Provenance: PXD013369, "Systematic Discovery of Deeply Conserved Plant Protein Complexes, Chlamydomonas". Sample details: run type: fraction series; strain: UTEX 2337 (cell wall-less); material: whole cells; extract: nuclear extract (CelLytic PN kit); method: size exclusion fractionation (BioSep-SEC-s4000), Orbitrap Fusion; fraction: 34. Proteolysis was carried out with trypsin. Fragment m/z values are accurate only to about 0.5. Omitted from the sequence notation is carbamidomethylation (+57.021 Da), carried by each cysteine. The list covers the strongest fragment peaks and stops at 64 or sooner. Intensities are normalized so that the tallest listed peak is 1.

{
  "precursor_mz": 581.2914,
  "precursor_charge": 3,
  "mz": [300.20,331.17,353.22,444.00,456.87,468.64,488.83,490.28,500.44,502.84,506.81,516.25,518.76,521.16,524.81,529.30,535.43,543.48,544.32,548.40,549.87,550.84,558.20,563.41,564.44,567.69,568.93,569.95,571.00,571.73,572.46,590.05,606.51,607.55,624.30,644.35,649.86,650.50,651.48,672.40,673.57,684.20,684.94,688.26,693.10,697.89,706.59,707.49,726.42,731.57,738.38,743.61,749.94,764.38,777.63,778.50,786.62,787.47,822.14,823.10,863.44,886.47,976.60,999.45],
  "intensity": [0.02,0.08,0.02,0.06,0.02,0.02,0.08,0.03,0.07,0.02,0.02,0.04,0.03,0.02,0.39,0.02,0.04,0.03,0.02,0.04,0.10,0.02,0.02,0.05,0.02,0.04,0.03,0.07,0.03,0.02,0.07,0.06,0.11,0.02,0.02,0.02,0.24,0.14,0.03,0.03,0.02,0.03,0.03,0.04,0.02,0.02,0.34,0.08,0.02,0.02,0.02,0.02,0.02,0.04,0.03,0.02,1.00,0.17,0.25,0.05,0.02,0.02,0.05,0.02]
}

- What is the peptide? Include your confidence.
  VACLSLVLCDDAHIR - 0.99

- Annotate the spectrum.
  y13²⁺ (786.62), y13³⁺ (524.81), y12²⁺ (706.59), y14²⁺ (822.14), y11²⁺ (649.86), y10²⁺ (606.51), y9²⁺ (549.87), b3 (331.17), y6 (726.42)

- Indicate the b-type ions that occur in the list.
  b3.

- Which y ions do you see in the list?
  y6, y9, y10, y11, y12, y13 and y14.